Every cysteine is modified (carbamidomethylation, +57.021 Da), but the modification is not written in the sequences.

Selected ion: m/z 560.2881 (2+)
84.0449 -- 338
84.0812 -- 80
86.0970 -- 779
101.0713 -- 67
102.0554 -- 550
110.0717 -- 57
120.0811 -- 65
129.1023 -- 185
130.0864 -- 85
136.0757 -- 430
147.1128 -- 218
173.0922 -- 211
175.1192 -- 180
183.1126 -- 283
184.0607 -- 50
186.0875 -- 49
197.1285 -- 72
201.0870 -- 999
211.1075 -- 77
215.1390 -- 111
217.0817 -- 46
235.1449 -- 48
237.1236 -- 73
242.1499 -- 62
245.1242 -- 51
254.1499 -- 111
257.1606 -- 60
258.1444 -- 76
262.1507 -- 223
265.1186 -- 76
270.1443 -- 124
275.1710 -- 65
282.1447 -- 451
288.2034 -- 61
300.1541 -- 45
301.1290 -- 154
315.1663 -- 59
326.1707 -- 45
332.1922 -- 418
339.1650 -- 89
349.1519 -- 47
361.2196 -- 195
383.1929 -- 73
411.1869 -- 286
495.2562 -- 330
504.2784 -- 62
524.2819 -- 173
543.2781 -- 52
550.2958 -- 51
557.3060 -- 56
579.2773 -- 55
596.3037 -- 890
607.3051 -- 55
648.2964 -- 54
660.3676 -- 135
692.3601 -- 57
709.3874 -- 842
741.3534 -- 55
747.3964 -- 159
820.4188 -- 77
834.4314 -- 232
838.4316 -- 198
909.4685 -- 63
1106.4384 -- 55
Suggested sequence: [Gln->pyro-Glu]-QVAEITYGQK
ID confidence: 99%
Mods: cyclisation to pyroglutamate on the N-terminus | Chemical formula: C50H78N12O17 | Mass error: +0.8 ppm | Explained intensity: 77% | Source protein: Erlin-2 (ERLIN2, O94905) | Location: 223-232 | Organism: Homo sapiens | Neutral mass: 1118.562 Da | Order taken from the database: Q1-V2
Interpreted peaks:
84.0449 -- 338 a(1)
84.0812 -- 80 immonium K-NH3
86.0970 -- 779 immonium L/I
101.0713 -- 67 immonium Q
102.0554 -- 550 immonium E
110.0717 -- 57 ?
120.0811 -- 65 ?
129.1023 -- 185 y(1)-H2O
130.0864 -- 85 y(1)-NH3
136.0757 -- 430 immonium Y
147.1128 -- 218 y(1)
173.0922 -- 211 internal AE-CO
175.1192 -- 180 ?
183.1126 -- 283 a(2)
184.0607 -- 50 ?
186.0875 -- 49 internal GQ
197.1285 -- 72 internal IT-H2O
201.0870 -- 999 internal AE
211.1075 -- 77 b(2)
215.1390 -- 111 internal IT
217.0817 -- 46 ?
235.1449 -- 48 ?
237.1236 -- 73 ?
242.1499 -- 62 ?
245.1242 -- 51 ?
254.1499 -- 111 a(3)
257.1606 -- 60 y(2)-H2O
258.1444 -- 76 y(2)-NH3
262.1507 -- 223 ?
265.1186 -- 76 b(3)-NH3
270.1443 -- 124 ?
275.1710 -- 65 y(2)
282.1447 -- 451 b(3)
288.2034 -- 61 ?
300.1541 -- 45 internal VAE
301.1290 -- 154 ?
315.1663 -- 59 y(3)-NH3
326.1707 -- 45 ?
332.1922 -- 418 y(3)
339.1650 -- 89 ?
349.1519 -- 47 internal YGQ
361.2196 -- 195 ?
383.1929 -- 73 a(4)
411.1869 -- 286 b(4)
495.2562 -- 330 y(4)
504.2784 -- 62 ?
524.2819 -- 173 ?
543.2781 -- 52 ?
550.2958 -- 51 ?
557.3060 -- 56 ?
579.2773 -- 55 y(5)-NH3
596.3037 -- 890 y(5)
607.3051 -- 55 b(6)-H2O
648.2964 -- 54 ?
660.3676 -- 135 ?
692.3601 -- 57 y(6)-NH3
709.3874 -- 842 y(6)
741.3534 -- 55 ?
747.3964 -- 159 ?
820.4188 -- 77 y(7)-H2O
834.4314 -- 232 ?
838.4316 -- 198 y(7)
909.4685 -- 63 y(8)
1106.4384 -- 55 ?

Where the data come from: The sample was obtained from Homo sapiens. Experimental condition: run type: fraction series; strain: Hep3B; material: cells; health: hepatocellular carcinoma; method: Q Exactive, data-dependent LC-MS/MS; fraction: fraction 22. Fragmentation mode: HCD.